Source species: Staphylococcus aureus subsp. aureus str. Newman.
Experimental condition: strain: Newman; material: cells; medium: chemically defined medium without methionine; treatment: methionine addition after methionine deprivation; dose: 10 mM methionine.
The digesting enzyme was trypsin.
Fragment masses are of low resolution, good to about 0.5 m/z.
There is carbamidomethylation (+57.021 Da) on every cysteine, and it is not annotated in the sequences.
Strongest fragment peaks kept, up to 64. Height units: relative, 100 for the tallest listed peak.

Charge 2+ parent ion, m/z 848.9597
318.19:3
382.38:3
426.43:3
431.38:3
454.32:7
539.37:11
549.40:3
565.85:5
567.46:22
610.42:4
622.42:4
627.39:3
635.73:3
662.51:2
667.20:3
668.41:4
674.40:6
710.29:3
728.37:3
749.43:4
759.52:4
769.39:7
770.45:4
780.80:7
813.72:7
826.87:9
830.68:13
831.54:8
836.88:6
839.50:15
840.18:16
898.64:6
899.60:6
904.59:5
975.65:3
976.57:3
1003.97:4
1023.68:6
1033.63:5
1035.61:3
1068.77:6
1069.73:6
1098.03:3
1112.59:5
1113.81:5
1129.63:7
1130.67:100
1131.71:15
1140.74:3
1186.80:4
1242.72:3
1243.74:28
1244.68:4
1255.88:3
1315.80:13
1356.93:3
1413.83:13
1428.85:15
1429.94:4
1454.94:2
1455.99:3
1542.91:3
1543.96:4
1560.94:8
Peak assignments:
* 382.38 = y3
* 426.43 = a4
* 454.32 = b4
* 539.37 = a5
* 549.40 = b5-H2O
* 565.85 = y9 2+
* 567.46 = b5
* 622.42 = y10 2+
* 674.40 = y5
* 840.18 = p-H2O 2+
* 904.59 = y7
* 1023.68 = b9
* 1033.63 = y8
* 1112.59 = y9-H2O
* 1130.67 = y9
* 1131.71 = y9 iso1
* 1186.80 = b10
* 1243.74 = y10
* 1244.68 = y10 iso1
* 1315.80 = b11
* 1356.93 = y11
* 1413.83 = y12
* 1428.85 = b12
* 1429.94 = b12 iso1
* 1543.96 = y13-NH3
* 1560.94 = y13
Rank 1: K[+8.0142]FGILPETEYEINK[+8.0142]
Reliability: 0.99
Next best: -
Mods: a heavy SILAC label on K1 and a heavy SILAC label on K14; Chemical formula: C66[13C]12H121N13[15N]4O24; Share of listed intensity explained: 63%; Bond coverage: 11 of 13; Observed mass: 1695.905 Da; Stretches of unproven order: T8-E9, N13-K14